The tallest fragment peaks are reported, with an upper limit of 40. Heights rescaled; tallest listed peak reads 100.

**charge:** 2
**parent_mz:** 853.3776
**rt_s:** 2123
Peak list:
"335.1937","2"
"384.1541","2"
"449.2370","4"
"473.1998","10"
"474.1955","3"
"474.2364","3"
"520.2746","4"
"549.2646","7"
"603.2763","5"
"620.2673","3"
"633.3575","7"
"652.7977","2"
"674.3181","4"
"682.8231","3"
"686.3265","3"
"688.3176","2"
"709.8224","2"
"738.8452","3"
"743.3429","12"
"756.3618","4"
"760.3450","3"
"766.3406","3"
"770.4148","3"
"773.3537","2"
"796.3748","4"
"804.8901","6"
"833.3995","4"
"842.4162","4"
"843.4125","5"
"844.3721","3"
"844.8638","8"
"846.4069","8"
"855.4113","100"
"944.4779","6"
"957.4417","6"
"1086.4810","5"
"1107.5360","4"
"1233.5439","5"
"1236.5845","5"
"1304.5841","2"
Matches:
* DATNAFEDVGHSTDAR 99%
PTMs: none
Molecular formula: C69H104N22O29
Calculated monoisotopic mass: 1704.7340 Da
Share of listed intensity explained: 29%
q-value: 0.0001
Protein match: Cytochrome b5 (XAT740_LOCUS39193, A0A815SIJ8)
Stretches of unproven order: D1-A2, S12-R16
Explained peaks: y5 (549.2646); y6 (686.3265); y7 (743.3429); y8 (842.4162); y9 (957.4417); y10 (1086.4810); y11 (1233.5439); y12 (1304.5841); y12++ (652.7977); y13++ (709.8224); y14++ (760.3450); b5 (473.1998); b6 (620.2673); b4-H2O (384.1541); prec-H2O++ (844.3721); prec-NH3++ (844.8638)

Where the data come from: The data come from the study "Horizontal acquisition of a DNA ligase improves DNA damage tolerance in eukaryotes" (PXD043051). The origin of the sample is Adineta vaga. The sample: material: whole animal soluble protein extract. Peptides were generated by digestion with trypsin. Measured on timsTOF Pro.